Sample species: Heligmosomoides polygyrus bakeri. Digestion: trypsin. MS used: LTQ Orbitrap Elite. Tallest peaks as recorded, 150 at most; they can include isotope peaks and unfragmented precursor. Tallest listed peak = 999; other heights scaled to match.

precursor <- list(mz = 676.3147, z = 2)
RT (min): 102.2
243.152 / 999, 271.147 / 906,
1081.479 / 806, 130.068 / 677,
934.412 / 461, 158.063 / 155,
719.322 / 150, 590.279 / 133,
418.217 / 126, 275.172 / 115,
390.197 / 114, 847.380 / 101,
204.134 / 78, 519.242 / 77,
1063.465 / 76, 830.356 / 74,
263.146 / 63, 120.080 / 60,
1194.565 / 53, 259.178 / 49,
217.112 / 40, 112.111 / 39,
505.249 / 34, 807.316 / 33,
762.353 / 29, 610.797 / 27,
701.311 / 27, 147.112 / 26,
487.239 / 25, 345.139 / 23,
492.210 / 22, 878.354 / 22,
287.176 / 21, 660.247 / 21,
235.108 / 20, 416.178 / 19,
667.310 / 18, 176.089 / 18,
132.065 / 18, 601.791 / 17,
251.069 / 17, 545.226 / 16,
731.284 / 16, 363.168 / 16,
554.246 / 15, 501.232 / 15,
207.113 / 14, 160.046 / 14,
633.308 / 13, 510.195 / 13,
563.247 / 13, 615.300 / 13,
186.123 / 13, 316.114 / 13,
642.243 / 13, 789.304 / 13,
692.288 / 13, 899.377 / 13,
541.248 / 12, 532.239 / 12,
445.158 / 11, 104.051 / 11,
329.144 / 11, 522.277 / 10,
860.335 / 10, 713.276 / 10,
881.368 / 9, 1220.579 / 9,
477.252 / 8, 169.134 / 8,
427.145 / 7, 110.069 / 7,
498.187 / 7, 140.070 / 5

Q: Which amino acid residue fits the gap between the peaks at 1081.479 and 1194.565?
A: The separation is 113.086, consistent with leucine or isoleucine (L/I) at residue mass 113.084.

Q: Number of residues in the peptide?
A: 12 residues in total.

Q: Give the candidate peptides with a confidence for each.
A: [Delta:H(2)C(2)]-MLFSQEAEDAGK - very likely

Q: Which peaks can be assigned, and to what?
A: 147.112 y1 | 204.134 y2 | 275.172 y3 | 390.197 y4 | 519.242 y5 | 590.279 y6 | 719.322 y7 | 847.380 y8 | 934.412 y9 | 1081.479 y10 | 541.248 y10++ | 1194.565 y11 | 158.063 b1 | 271.147 b2 | 418.217 b3 | 505.249 b4 | 633.308 b5 | 762.353 b6 | 186.123 y2-H2O | 501.232 y5-H2O | 701.311 y7-H2O | 830.356 y8-NH3 | 1063.465 y10-H2O | 532.239 y10-H2O++ | 487.239 b4-H2O | 615.300 b5-H2O | 130.068 a1 | 243.152 a2 | 477.252 a4 | 667.310 parent-H2O++ | 207.113 FS-CO internal | 235.108 FS internal | 316.114 AED internal | 329.144 QEA internal | 345.139 SQE internal | 363.168 FSQ internal | 416.178 SQEA internal | 445.158 EAED internal | 492.210 FSQE internal | 104.051 Imm-M | 120.080 Imm-F

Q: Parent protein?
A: Venom allergen/ancylostoma secreted protein-like 7 isoform 3 (G4XWX6), residues 144 to 155; it is shared, with other genes numbering 2.

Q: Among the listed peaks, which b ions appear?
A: b1, b2, b3, b4, b5 and b6.

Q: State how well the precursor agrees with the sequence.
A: That is an error of +1.7 ppm, since the calculated m/z is 676.3136.